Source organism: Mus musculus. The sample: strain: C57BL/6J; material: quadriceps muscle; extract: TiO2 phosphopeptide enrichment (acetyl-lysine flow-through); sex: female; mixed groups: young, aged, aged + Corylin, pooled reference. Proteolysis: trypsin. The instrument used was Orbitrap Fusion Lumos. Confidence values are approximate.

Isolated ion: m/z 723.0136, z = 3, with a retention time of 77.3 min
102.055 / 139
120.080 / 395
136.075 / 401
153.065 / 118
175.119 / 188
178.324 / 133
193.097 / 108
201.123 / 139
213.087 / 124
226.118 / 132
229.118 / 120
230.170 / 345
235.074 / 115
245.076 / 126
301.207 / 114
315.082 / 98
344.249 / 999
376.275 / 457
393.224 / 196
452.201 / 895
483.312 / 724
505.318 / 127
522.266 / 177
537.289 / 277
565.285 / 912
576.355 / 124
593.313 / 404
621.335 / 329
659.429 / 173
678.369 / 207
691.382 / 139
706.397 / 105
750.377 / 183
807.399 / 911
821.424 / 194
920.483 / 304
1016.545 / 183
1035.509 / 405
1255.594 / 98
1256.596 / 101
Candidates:
* [TMT6plex]-AC[Trioxidation]LISM[Oxidation]GYDLGEVEFAR, fairly high
PTMs: a TMT 6/10/11-plex tag on the N-terminus, trioxidation on C2 and oxidation on M6; Molecular formula: C90[13C]4H148N21[15N]O32S2; Precursor mass error: +0.6 ppm; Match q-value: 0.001; Neutral mass: 2166.019 Da
Interpreted peaks:
Imm-E	102.055
Imm-F	120.080
Imm-Y	136.075
y1	175.119
internal IS	201.123
internal DL	229.118
intact tag	230.170
internal SM[Oxidation]	235.074
b1	301.207
y3	393.224
b2	452.201
y4	522.266
a3	537.289
b3	565.285
y5	621.335
b4	678.369
y6	750.377
y7	807.399
y8	920.483
y9	1035.509
y11	1255.594
y11 13C	1256.596